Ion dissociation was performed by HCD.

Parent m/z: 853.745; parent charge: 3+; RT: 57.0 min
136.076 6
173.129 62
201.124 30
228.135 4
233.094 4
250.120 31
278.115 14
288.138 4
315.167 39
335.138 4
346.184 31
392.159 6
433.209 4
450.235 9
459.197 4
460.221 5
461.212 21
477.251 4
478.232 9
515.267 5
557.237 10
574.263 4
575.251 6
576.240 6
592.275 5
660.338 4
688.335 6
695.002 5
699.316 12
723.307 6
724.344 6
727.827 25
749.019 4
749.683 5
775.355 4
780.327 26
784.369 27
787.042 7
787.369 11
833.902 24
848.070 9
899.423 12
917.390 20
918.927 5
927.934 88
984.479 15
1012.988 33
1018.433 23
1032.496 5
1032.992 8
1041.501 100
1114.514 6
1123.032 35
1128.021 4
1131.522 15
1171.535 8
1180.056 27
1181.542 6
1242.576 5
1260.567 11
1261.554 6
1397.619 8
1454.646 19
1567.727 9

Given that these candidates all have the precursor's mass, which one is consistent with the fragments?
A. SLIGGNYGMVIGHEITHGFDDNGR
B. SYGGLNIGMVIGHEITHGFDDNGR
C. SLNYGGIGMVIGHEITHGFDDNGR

Selected: C, SLNYGGIGMVIGHEITHGFDDNGR.

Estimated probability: 99%
Matched peaks:
136.076 → Imm-Y
173.129 → a2
201.124 → b2
228.135 → int LN
250.120 → int NY-28
278.115 → int NY
288.138 → int GMV
315.167 → b3
335.138 → int NYG
346.184 → y3
392.159 → int NYGG
450.235 → a4
459.197 → y8^2
460.221 → b4-18
461.212 → y4
478.232 → b4
574.263 → b6-18
575.251 → b6-17
576.240 → y5
592.275 → b6
688.335 → b7-17
699.316 → y12^2
723.307 → y6
727.827 → y13^2
749.019 → y21^3
780.327 → y7
784.369 → y14^2
787.042 → y22^3
787.369 → y22^3 M+1
833.902 → y15^2
848.070 → p-17^3
899.423 → y16^2
917.390 → y8
918.927 → y17-18^2
927.934 → y17^2
984.479 → y18^2
1012.988 → y19^2
1018.433 → y9
1032.496 → y20-18^2
1032.992 → y20-17^2
1041.501 → y20^2
1114.514 → y21-17^2
1123.032 → y21^2
1131.522 → y10
1171.535 → y22-17^2
1180.056 → y22^2
1260.567 → y11
1397.619 → y12
1454.646 → y13
1567.727 → y14